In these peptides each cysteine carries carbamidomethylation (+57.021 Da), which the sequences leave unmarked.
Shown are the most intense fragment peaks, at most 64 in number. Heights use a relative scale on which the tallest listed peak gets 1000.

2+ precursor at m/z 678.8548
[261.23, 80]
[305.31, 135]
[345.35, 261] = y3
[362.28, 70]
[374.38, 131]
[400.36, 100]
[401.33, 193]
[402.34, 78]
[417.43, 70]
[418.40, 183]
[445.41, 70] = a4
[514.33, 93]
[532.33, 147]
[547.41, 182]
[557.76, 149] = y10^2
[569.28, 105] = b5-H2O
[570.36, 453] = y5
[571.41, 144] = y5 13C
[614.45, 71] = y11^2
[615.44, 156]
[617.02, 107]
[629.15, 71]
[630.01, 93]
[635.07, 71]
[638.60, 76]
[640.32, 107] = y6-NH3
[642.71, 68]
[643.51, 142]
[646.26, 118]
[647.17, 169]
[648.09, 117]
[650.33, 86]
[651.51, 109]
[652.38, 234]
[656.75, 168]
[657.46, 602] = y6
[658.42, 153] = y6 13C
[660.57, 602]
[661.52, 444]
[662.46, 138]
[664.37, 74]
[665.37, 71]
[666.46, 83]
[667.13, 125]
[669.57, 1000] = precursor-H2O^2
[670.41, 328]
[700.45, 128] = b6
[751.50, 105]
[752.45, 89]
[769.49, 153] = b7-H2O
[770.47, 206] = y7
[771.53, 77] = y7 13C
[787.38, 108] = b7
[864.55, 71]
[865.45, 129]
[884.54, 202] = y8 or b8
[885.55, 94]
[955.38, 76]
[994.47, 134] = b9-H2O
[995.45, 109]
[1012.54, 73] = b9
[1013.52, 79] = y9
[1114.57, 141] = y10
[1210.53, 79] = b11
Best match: EITENLSPQPTK, 99%
PTMs: none; Molecular formula: C58H97N15O22; Intensity explained: 44%; Bonds covered: 8 of 11; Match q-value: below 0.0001; Neutral mass: 1355.695 Da; Order not fixed by the main ion series: E4-N5, P8-Q9, P10-T11

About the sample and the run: Taxonomy: Magallana gigas. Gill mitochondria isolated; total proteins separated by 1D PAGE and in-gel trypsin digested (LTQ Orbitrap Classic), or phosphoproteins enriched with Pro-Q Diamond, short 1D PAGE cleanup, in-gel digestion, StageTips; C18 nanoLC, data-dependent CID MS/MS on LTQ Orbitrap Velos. Sample details: material: gill mitochondria; extract: phosphoprotein-enriched mitochondrial proteins. The protein sample was treated with trypsin for digestion. Fragment masses are of low resolution, good to about 0.5 m/z.